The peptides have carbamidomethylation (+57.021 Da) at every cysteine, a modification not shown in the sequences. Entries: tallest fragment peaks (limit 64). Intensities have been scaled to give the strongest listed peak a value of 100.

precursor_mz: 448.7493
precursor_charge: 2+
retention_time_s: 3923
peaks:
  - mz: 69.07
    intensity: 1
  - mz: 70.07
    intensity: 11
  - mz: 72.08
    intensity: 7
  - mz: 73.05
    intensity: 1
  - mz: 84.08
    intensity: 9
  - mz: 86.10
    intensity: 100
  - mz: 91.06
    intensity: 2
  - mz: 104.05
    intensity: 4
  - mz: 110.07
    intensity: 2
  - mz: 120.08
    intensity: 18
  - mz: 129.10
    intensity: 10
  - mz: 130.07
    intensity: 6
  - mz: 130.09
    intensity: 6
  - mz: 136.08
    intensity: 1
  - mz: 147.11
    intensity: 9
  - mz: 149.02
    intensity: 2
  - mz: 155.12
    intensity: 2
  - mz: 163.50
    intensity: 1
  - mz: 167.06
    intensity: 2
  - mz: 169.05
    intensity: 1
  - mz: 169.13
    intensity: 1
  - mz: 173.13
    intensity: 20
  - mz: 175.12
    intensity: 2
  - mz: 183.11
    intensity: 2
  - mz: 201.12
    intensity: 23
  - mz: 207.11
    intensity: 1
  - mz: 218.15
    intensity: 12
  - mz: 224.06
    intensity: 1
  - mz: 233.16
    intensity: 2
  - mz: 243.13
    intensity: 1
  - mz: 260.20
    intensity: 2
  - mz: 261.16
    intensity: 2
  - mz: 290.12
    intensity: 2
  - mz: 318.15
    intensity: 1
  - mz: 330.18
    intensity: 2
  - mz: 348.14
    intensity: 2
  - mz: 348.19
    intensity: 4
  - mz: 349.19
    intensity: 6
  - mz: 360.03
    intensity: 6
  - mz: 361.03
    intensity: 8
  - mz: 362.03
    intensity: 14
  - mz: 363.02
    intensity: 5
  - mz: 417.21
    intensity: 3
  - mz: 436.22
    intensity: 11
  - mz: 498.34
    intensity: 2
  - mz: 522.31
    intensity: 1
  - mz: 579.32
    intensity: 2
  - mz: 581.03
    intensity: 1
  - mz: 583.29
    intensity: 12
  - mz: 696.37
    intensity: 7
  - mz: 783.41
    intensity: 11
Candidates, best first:
1. LSLFSMAK (99%)
Monoisotopic mass: 895.4837 Da
Mass error: +0.4 ppm
Intensity explained: 74%
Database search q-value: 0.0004
Source protein: Mitochondrial dicarboxylate carrier (DPMN_027166, A0A9D4RD79)
Location: 45-52
Protein's organism: Dreissena polymorpha
Residues the ladder does not order: none
Ions assigned: K-NH3 immonium 84.08, L/I immonium 86.10, M immonium 104.05, F immonium 120.08, y1-H2O 129.10, y1-NH3 130.09, y1 147.11, a2 173.13, b2-H2O 183.11, b2 201.12, y2 218.15, int. LF-CO 233.16, int. LF 261.16, int. SMA 290.12, int. SLF-H2O 330.18, int. SLF 348.19, y3 349.19, y4 436.22, y5 583.29, y6 696.37, y7 783.41

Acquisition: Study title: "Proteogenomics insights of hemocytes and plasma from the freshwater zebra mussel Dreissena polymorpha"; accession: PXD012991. The specimen is from Dreissena polymorpha. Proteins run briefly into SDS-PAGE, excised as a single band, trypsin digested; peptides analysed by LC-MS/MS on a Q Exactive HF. The peptides result from digestion with trypsin.